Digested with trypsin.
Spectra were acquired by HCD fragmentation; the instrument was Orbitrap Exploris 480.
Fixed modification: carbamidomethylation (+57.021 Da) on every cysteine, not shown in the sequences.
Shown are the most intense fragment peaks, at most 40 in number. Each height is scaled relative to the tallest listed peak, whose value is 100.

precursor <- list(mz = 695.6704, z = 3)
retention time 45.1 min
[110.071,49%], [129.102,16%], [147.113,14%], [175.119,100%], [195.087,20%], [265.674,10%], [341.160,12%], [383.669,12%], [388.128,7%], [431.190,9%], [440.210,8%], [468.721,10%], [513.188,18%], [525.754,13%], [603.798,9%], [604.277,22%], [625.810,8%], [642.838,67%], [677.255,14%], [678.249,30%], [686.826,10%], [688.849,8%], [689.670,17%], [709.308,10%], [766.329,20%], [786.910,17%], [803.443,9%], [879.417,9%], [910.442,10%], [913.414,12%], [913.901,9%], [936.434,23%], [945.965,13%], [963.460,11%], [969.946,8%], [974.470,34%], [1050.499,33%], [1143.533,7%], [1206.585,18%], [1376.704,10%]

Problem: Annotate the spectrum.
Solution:
imm(H): 110.071
y19++: 974.470
y9+: 1050.499
b10+: 936.434
b2+: 195.087
b8+: 766.329
y11+: 1206.585
b5+: 513.188
precursor-H2O+++: 689.670
y15++: 786.910
y1-H2O+: 129.102
y1+: 147.113
y18++: 945.965
y9++: 525.754
b18++: 913.414
b8++: 383.669
y8+: 963.460
y13+: 1376.704
b10++: 468.721
b7+: 709.308
y4++: 265.674
y17++: 910.442
y11++: 603.798
b9+: 879.417
y7+: 803.443
y13++: 688.849
b19++: 969.946
b9++: 440.210

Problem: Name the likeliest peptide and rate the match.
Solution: HGASCPVGLGVSCSADRNIK
Certainty: secure, 99%

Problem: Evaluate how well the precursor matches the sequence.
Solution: The deviation from the calculated m/z of 695.6703 is +0.1 ppm.

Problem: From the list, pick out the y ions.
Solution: y1, y4, y7, y8, y9, y11, y13, y15, y17, y18 and y19.

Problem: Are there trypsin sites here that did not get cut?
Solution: The sequence shows 1: after R17.

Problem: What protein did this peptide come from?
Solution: Fumarate hydratase class I (BT_2256, Q8A5I3, Bacteroides thetaiotaomicron), residues 306 to 325; number of other genes with the same peptide: 11.